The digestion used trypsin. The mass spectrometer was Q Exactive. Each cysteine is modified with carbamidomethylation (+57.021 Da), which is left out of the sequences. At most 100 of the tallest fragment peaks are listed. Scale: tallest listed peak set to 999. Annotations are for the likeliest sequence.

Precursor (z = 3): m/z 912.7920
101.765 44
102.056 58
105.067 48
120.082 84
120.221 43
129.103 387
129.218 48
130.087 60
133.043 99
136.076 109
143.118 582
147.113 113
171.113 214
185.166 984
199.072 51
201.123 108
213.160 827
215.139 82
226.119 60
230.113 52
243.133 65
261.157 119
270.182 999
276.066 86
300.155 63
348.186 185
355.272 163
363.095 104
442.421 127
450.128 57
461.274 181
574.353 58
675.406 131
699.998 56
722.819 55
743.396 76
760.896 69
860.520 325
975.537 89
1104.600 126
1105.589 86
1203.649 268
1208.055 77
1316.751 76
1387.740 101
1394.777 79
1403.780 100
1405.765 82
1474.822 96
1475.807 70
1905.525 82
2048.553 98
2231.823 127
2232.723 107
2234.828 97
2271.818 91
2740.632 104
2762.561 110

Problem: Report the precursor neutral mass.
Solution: Computed: 2735.354 Da. Method: (m/z − 1.00728) × 3.

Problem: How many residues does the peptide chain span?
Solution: The peptide has 26 residues.

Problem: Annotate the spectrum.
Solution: b3 (270.182), a2 (185.166), b2 (213.160), int LG-28 (143.118), y1-18 (129.103), y8 (860.520), y11 (1203.649), int LG (171.113), y3 (348.186), y4 (461.274), y6 (675.406), y10 (1104.600), y2 (261.157), y1 (147.113), int SI (201.123), int SCD (363.095), y13 (1403.780), imm. C(cam) (133.043), y14 (1474.822), y9 (975.537), int CD (276.066), int TI (215.139), y12 (1316.751), int IE (243.133), int GIE (300.155), y1-17 (130.087), y5 (574.353), imm. E (102.056), int SSCD (450.128), int AAS (230.113)

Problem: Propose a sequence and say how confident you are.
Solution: VLGIESSCDETAASIVEDGKTILSNK - firm, 99%